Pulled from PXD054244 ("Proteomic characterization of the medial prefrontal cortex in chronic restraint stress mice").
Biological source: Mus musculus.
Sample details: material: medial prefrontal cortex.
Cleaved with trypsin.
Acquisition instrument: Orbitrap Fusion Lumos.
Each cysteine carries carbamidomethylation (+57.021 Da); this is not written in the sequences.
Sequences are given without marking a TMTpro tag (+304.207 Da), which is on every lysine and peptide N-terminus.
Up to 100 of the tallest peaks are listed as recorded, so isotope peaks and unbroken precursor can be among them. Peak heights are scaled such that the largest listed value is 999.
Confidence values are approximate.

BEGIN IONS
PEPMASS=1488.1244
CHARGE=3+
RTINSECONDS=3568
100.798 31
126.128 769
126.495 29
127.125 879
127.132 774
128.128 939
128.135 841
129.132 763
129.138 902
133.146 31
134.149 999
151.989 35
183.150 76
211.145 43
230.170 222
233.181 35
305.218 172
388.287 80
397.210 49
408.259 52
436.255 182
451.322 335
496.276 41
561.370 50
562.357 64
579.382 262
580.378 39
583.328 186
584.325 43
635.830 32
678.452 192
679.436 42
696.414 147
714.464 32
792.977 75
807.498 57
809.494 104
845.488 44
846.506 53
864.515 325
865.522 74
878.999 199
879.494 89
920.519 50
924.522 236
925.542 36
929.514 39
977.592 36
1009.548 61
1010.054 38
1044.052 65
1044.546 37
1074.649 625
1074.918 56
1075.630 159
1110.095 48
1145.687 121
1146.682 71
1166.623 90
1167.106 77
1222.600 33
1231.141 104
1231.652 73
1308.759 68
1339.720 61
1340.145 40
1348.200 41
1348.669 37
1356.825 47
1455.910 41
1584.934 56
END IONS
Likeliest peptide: MFILDKVEGDTCSLNEFSITGSTYAPIGEVQK (confidence 0.99)
Mods: only the fixed ones
Molecular formula: C180[13C]21H320N40[15N]6O62S2
Mass error: +5.5 ppm
Backbone bonds with an ion: 23 of 31
Precursor neutral mass: 4461.351 Da
Order not fixed by the main ion series: G9-D10, S13-N15, F17-S18, I19-T23
Fragment matches:
451.322,y1 +K
579.382,y2 +Q
678.452,y3 +V
807.498,y4 +E
864.515,y5 +G
977.592,y6 +I
1074.649,y7 +P
1145.687,y8 +A
1308.759,y9 +Y
436.255,b1 +M
583.328,b2 +F
696.414,b3 +I
809.494,b4 +L
924.522,b5 +D
1356.825,b6 +K
1455.910,b7 +V
1584.934,b8 +E
792.977,b8^2+
878.999,b10^2+ +GD
929.514,b11^2+ +T
1009.548,b12^2+ +C
1166.623,b15^2+ +SLN
1231.141,b16^2+ +E
1348.200,b18^2+ +FS
561.370,y2-H2O
562.357,y2-NH3
846.506,y5-H2O
920.519,b11-H2O^2+
1044.052,b13-H2O^2+
408.259,a1
183.150,internal PI-CO
211.145,internal PI
397.210,internal PIGE
496.276,internal PIGEV
305.218,whole tag
126.128,reporter ion
127.125,reporter ion
127.132,reporter ion
128.128,reporter ion
128.135,reporter ion
129.132,reporter ion
129.138,reporter ion
133.146,reporter ion
134.149,reporter ion
865.522,y5 M+1
879.494,b10^2+ M+1
1010.054,b12^2+ M+1
1044.546,b13-H2O^2+ M+1
1146.682,y8 M+1
1231.652,b16^2+ M+1